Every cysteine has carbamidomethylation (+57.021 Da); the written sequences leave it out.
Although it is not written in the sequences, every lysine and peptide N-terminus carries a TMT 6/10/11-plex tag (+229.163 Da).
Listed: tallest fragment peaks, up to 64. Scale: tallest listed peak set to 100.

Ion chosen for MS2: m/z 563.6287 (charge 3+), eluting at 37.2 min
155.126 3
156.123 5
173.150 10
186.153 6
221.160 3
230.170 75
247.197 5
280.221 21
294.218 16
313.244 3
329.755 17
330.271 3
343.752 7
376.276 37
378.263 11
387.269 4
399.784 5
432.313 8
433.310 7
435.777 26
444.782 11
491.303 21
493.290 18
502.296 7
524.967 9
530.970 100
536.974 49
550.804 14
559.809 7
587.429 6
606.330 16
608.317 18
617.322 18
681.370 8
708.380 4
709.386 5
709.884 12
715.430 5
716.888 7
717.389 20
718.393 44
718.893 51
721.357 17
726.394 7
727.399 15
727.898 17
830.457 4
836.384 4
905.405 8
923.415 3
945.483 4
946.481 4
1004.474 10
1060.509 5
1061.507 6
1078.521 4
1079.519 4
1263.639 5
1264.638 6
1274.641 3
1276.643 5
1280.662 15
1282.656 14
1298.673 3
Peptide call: KVS(ph)DDDDK [99%]
Modified residues: phosphorylation on S3; Theoretical neutral mass: 1687.8638 Da; Mass error: +0.3 ppm; Protein: Serine/threonine-protein phosphatase (PF3D7_1018200, C6S3C9); Protein's organism: Plasmodium falciparum; Residues whose order the peaks leave open: none
Assigned peaks: 376.28 [y1], 491.30 [y2], 606.33 [y3], 721.36 [y4], 836.38 [y5], 587.43 [b1], 294.22 [b1++], 343.75 [b2++], 905.41 [y6-H3PO4], 1004.47 [y7-H3PO4], 378.26 [b3-H3PO4++], 435.78 [b4-H3PO4++], 493.29 [b5-H3PO4++], 550.80 [b6-H3PO4++], 608.32 [b7-H3PO4++], 530.97 [prec-H3PO4+++], 230.17 [whole tag]

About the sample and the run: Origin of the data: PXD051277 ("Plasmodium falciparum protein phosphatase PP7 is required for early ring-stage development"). The sample was prepared from Plasmodium falciparum 3D7. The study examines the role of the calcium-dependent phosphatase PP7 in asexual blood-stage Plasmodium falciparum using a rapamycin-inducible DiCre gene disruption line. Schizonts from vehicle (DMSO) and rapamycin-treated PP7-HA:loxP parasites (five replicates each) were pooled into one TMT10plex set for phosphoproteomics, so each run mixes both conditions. Conditions of this sample: strain: 3D7 DiCre PP7-HA:loxP; material: schizonts (saponin-lysed parasite pellet); medium: RPMI 1640 with Albumax II in human erythrocytes; extract: SMOAC phosphopeptide enrichment, basic reversed-phase fractionation; tmt channels: vehicle (DMSO) vs rapamycin-induced PP7 disruption, 5 each; fraction: fraction 4. The protease used was trypsin. These are HCD spectra acquired on Orbitrap Eclipse.